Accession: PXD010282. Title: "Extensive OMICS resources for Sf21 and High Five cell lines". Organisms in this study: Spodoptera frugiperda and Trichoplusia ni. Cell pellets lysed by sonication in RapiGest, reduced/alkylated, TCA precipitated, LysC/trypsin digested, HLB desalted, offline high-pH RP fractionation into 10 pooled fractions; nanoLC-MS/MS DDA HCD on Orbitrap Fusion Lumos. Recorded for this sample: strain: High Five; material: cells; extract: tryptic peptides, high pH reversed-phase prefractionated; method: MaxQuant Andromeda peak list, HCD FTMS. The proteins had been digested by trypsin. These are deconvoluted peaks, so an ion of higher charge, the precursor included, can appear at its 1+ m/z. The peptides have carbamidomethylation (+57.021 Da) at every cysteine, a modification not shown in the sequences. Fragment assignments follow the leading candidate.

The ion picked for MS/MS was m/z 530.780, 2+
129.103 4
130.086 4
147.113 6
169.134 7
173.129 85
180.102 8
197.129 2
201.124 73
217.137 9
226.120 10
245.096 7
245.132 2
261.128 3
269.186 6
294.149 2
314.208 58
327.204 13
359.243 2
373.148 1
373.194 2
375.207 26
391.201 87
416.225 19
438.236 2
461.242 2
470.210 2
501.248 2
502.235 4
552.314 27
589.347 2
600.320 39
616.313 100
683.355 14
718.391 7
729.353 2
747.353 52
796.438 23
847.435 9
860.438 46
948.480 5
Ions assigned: 147.11 y1, 294.15 y2, 391.20 y3, 616.31 y5, 747.35 y6, 860.44 y7, 201.12 b2, 314.21 b3, 129.10 y1-18, 130.09 y1-17, 327.20 y3-64, 373.19 y3-18, 501.25 y4-18, 502.24 y4-17, 552.31 y5-64, 683.36 y6-64, 796.44 y7-64, 173.13 a2, 217.14 internal LM-28, 226.12 internal PQ, 245.10 internal PM[Oxidation], 245.13 internal LM, 470.21 internal PQPM[Oxidation]
Rank 1: SLLMPQPM[Oxidation]K (99%)
PTMs: oxidation on M8; Molecular formula: C46H81N11O13S2; Theoretical neutral mass: 1059.5457 Da; Bonds covered: 6 of 8; Residues the ladder does not order: S1-L2, P5-Q6